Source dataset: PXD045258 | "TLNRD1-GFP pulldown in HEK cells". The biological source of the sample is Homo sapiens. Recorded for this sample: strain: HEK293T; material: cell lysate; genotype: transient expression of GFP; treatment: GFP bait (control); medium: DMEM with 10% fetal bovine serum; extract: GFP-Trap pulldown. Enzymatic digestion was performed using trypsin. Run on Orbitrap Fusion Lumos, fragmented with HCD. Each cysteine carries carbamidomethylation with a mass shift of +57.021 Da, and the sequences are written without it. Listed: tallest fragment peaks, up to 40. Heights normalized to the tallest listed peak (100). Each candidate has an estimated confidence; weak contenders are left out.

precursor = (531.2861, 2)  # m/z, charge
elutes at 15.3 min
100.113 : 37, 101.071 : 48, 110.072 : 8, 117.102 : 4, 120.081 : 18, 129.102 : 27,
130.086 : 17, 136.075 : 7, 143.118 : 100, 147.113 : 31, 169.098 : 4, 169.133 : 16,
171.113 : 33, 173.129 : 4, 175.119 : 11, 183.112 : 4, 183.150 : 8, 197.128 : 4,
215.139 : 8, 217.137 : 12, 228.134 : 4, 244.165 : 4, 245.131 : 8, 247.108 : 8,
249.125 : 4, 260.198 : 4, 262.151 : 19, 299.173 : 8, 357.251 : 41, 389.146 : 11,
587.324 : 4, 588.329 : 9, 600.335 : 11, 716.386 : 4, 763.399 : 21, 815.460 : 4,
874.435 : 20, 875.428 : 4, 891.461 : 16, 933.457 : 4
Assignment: AVQYNEPLK
Reliability: almost certain
Close rivals: none close
Molecular formula: C48H76N12O15; Intensity explained: 64%; Source protein: Protein RRP5 homolog (PDCD11, Q14690); Neutral mass: 1060.558 Da
Annotated peaks:
  143.12 a_2
  101.07 Q immonium
  357.25 y_3
  171.11 b_2
  147.11 y_1
  129.10 y_1-H2O
  763.40 y_6
  874.44 y_7-NH3
  130.09 y_1-NH3
  891.46 y_7
  600.34 y_5
  299.17 b_3
  136.08 Y immonium
  260.20 y_2
  228.13 int. VQ